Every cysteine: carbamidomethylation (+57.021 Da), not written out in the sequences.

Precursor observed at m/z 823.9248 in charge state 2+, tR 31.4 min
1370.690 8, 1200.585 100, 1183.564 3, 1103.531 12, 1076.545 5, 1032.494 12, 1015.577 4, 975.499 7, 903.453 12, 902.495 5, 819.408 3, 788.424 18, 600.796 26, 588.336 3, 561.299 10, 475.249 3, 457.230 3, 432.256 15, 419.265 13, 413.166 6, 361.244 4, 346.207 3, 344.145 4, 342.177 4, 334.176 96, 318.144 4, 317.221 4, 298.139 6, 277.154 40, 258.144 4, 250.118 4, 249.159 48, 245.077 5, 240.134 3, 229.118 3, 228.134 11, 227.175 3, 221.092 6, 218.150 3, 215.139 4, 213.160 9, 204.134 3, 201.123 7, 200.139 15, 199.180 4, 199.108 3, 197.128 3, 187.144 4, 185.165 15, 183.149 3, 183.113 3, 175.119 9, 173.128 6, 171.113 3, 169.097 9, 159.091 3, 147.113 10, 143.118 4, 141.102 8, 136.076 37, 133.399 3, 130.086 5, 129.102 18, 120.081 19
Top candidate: LYGLPAEDNIEGSLR - firm
Formula: C72H115N19O25; Monoisotopic mass: 1645.8312 Da; Share of listed intensity explained: 74%; Bonds covered: 10 of 14; Precursor neutral mass: 1645.835 Da
Assigned peaks:
y1 175.119
y4 432.256
y5 561.299
y7 788.424
y8 903.453
y9 1032.494
y10 1103.531
y11 1200.585
y11 2+ 600.796
y13 1370.690
b2 277.154
b3 334.176
y11-NH3 1183.564
a2 249.159
PA-CO internal 141.102
GL-CO internal 143.118
PA internal 169.097
GL internal 171.113
SL-CO internal 173.128
SL-H2O internal 183.113
NI-CO internal 200.139
SL internal 201.123
YG internal 221.092
NI internal 228.134
GSL-H2O internal 240.134
ED internal 245.077
GSL internal 258.144
PAE internal 298.139
PAED internal 413.166
immonium Y 136.076

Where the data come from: Enzyme: trypsin. Run on Q Exactive, fragmented with HCD.